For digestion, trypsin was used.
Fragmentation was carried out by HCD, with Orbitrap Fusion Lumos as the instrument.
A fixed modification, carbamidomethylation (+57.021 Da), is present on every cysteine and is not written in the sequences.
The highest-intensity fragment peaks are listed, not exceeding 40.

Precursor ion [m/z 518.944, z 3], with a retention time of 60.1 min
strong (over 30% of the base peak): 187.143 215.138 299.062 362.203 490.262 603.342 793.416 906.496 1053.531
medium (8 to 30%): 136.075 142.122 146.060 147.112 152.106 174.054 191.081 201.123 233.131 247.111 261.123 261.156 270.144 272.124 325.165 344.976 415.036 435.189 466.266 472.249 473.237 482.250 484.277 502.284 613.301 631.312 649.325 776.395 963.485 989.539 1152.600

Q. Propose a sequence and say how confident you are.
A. LTSTVM(ox)LW(kyn)LQTNK (fairly confident)

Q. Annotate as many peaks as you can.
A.
y1	147.11
a2	187.14
internal-TV	201.12
b2	215.14
internal-M(ox)L-CO	233.13
internal-VM(ox)	247.11
internal-M(ox)L	261.12
y2	261.16
y3	362.20
internal-STVM(ox)	435.19
y4-H2O	472.25
y4-NH3	473.24
b5-H2O	484.28
y4	490.26
b5	502.28
y5	603.34
b6-H2O	631.31
b6	649.33
y6-NH3	776.40
y6	793.42
y7	906.50
y8-CH4SO	989.54
y8	1053.53
y9	1152.60